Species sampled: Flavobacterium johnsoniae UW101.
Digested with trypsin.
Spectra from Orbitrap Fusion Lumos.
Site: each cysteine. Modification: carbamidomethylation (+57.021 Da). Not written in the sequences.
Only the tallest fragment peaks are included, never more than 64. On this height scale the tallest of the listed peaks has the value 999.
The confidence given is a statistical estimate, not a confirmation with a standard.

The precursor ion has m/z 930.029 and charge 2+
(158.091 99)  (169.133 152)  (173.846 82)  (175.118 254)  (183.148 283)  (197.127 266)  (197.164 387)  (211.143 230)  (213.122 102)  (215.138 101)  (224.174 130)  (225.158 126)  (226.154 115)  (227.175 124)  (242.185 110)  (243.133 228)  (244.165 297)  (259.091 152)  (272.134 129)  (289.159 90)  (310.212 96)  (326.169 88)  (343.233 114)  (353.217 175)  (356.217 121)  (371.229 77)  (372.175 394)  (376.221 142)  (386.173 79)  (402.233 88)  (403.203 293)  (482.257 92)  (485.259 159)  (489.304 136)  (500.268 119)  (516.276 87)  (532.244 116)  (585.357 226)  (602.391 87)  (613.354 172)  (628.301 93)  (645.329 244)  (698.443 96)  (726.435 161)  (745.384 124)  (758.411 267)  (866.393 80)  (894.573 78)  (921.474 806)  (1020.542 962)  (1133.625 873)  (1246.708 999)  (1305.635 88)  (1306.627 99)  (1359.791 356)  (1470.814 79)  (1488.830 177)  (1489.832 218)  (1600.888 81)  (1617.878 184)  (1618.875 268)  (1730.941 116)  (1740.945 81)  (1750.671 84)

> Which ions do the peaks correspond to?
175.118 is y1; 289.159 is y2; 403.203 is y3; 532.244 is y4; 645.329 is y5; 758.411 is y6; 921.474 is y7; 1020.542 is y8; 1133.625 is y9; 1246.708 is y10; 1359.791 is y11; 1488.830 is y12; 1617.878 is y13; 242.185 is b2; 371.229 is b3; 500.268 is b4; 613.354 is b5; 726.435 is b6; 158.091 is y1-NH3; 272.134 is y2-NH3; 386.173 is y3-NH3; 628.301 is y5-NH3; 1470.814 is y12-H2O; 224.174 is b2-H2O; 225.158 is b2-NH3; 353.217 is b3-H2O; 482.257 is b4-H2O; 343.233 is a3; 585.357 is a5; 698.443 is a6; 215.138 is internal LE-CO; 227.175 is internal IL; 243.133 is internal LE; 259.091 is internal EE; 356.217 is internal EIL; 372.175 is internal LEE; 376.221 is internal LVY; 485.259 is internal LEEI; 489.304 is internal LLVY; 1489.832 is y12 isotope; 1618.875 is y13 isotope

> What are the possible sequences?
1. KLEEILLVYILENNR, probability 99%

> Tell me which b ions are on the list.
b2, b3, b4, b5 and b6.